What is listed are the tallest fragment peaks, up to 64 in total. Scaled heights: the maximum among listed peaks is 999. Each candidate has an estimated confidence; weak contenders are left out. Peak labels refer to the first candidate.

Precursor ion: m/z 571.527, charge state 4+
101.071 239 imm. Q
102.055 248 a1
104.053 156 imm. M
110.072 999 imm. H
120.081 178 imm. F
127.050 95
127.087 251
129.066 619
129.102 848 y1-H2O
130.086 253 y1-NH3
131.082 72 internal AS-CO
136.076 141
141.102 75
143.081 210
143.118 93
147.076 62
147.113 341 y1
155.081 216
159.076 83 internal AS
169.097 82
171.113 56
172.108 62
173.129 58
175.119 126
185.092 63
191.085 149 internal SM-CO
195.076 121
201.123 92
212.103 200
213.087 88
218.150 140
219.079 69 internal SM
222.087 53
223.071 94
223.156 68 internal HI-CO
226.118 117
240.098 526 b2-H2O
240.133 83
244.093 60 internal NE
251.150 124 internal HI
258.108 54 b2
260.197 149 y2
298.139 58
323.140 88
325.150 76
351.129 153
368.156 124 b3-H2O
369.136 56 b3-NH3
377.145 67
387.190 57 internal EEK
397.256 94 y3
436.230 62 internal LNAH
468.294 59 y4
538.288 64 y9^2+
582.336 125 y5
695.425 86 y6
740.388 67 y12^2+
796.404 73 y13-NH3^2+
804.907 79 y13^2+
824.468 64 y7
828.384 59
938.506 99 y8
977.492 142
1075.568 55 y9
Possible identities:
1. EQQASMEEKFHNELNAHIK, probability 99%
Modified residues: none; Source protein: Nucleoprotein TPR (TPR, P12270); Species: Homo sapiens

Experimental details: The biological source of the sample is Homo sapiens. Sample conditions: material: peripheral blood mononuclear cells; treatment: untreated control; extract: nuclear proteins; method: Q Exactive LC-MS/MS. The proteins had been digested by trypsin. Note that fragmentation was by HCD.